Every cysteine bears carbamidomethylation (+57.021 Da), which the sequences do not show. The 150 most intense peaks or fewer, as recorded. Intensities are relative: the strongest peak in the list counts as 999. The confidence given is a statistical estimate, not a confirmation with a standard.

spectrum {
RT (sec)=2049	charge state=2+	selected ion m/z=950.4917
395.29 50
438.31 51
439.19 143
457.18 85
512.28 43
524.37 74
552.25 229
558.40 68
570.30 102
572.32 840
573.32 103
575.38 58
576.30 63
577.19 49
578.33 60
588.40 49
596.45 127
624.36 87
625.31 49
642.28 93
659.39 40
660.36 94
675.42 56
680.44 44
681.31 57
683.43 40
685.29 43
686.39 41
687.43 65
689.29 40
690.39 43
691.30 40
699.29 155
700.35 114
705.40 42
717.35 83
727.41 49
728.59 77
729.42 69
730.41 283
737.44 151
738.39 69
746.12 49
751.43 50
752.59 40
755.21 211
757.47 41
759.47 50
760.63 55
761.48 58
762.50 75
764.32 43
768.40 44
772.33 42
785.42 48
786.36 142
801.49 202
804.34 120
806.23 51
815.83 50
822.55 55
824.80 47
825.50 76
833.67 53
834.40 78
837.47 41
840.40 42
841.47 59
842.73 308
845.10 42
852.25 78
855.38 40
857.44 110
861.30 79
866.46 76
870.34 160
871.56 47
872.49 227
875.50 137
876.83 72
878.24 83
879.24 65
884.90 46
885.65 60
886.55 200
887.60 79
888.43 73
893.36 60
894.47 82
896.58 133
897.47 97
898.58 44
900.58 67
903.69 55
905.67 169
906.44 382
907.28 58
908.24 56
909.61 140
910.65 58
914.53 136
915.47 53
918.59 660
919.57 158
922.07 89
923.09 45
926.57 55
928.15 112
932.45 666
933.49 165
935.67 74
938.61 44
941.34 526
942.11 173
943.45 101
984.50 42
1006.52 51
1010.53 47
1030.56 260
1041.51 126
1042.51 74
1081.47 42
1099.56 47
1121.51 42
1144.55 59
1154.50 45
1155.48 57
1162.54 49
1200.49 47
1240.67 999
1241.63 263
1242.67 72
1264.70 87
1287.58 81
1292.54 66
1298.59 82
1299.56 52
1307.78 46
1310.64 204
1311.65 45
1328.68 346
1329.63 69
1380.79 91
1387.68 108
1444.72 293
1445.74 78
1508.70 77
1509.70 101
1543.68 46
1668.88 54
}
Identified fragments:
- y13, 1240.67
- y6, 572.32
- precursor-H2O++, 941.34
- b14, 1328.68
- y15, 1444.72
- y13 isotope, 1241.63
- y11, 1030.56
- y9, 872.49
- b14-H2O, 1310.64
- y8, 801.49
- b9, 870.34
- y7, 700.35
- y14, 1387.68
- y6 isotope, 573.32
- y10, 943.45
- b7, 660.36
- b7-H2O, 642.28
- y5-H2O, 457.18
- y15 isotope, 1445.74
- b14 isotope, 1329.63
- b18, 1668.88
- b5-H2O, 438.31
- b11-H2O, 1010.53
- b12, 1099.56
- b12-H2O, 1081.47
- b8, 757.47
Peptide call: PATSVGM[Oxidation]PLSAATQPGSVGR
Assignment confidence: good
Mass error: +8.9 ppm
Measured neutral mass: 1898.969 Da

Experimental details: Recorded for this sample: run type: standard; material: synthetic tryptic peptide pool. Which instrument and fragmentation? Orbitrap Fusion ETD and CID. Low-resolution MS/MS; allow 0.5 m/z on fragment masses. The peptides are synthetic standards.